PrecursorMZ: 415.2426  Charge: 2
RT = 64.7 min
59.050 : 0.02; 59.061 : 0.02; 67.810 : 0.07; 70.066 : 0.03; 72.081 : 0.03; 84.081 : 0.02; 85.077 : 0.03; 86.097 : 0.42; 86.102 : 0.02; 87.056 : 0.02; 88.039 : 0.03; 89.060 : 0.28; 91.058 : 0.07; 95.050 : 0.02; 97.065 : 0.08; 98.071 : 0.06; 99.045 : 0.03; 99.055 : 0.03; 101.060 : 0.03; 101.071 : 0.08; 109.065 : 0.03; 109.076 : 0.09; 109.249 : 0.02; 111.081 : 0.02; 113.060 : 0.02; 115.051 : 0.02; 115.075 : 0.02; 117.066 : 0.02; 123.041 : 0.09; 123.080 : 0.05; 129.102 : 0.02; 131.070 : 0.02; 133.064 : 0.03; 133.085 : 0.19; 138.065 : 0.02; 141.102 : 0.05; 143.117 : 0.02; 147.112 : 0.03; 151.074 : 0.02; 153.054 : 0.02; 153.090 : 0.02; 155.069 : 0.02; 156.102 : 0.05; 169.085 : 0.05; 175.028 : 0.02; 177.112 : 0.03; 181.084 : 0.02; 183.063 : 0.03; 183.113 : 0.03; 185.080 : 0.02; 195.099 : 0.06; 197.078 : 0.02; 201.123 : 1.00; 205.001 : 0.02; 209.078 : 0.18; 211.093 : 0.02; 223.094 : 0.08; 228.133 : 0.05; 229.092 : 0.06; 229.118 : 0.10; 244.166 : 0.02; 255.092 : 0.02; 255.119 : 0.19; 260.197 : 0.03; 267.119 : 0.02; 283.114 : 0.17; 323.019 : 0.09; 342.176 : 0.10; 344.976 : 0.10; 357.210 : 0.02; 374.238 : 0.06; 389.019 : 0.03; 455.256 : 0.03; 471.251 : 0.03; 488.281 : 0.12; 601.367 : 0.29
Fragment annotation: 147.11 [y1 +K], 260.20 [y2 +L], 374.24 [y3 +N], 488.28 [y4 +N], 601.37 [y5 +I], 229.12 [b2 +DI], 129.10 [y1-H2O], 357.21 [y3-NH3], 471.25 [y4-NH3], 88.04 [a1], 201.12 [a2], 342.18 [INN internal], 455.26 [IINN internal], 84.08 [immonium K-NH3], 86.10 [immonium L/I], 87.06 [immonium N]
Best hit: DIINNLK
P(correct): 0.98
Next best: none
Modified residues: none | Formula: C36H64N10O12 | Monoisotopic mass: 828.4705 Da | Precursor error: +0.2 ppm | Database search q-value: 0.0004 | Protein match: Uncharacterized protein (CHLRE_11g478800v5, A0A2K3D8I4) | Organism: Chlamydomonas reinhardtii | Precursor neutral mass: 828.471 Da | Order not shown by the fragments: D1-I2

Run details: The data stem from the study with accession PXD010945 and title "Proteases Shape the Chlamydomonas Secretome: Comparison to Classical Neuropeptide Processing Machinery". Source species: Chlamydomonas reinhardtii. Experimental condition: material: soluble secretome of mating gametes; extract: SDS-PAGE gel slice, tryptic digest. Digested with trypsin. Analysis was carried out on Orbitrap Fusion.